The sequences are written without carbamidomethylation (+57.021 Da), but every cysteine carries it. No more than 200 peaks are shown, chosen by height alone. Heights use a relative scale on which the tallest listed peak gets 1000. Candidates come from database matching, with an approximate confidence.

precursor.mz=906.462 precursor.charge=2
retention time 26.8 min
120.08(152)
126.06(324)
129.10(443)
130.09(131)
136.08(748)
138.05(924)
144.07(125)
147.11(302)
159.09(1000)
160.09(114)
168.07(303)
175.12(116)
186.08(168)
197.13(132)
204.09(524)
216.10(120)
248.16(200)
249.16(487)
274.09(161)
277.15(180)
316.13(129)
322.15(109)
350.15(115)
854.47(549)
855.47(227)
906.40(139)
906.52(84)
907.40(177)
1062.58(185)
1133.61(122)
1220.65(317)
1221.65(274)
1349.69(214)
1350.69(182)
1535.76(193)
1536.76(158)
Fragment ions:
ion	m/z
y1-H2O	129.10
y1-NH3	130.09
immonium Y	136.08
y1	147.11
immonium W	159.09
immonium W 13C	160.09
y2	248.16
a2	249.16
b2	277.15
internal-WE	316.13
internal-YW-CO	322.15
internal-YW	350.15
y9	1062.58
y10	1133.61
y11	1220.65
y11 13C	1221.65
y12	1349.69
y12 13C	1350.69
y13	1535.76
y13 13C	1536.76
Peptide matches:
1. IYWESASLLRSEETK (confidence 99%)
Mods: none | Calculated monoisotopic mass: 1810.9101 Da | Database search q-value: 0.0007 | Residues the ladder does not order: I1-Y2, S7-E13

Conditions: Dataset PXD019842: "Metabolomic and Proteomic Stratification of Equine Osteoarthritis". The specimen is from Equus caballus. Conditions of this sample: material: synovial fluid; extract: ProteoMiner depleted. Cleavage enzyme: trypsin. Run on Q Exactive.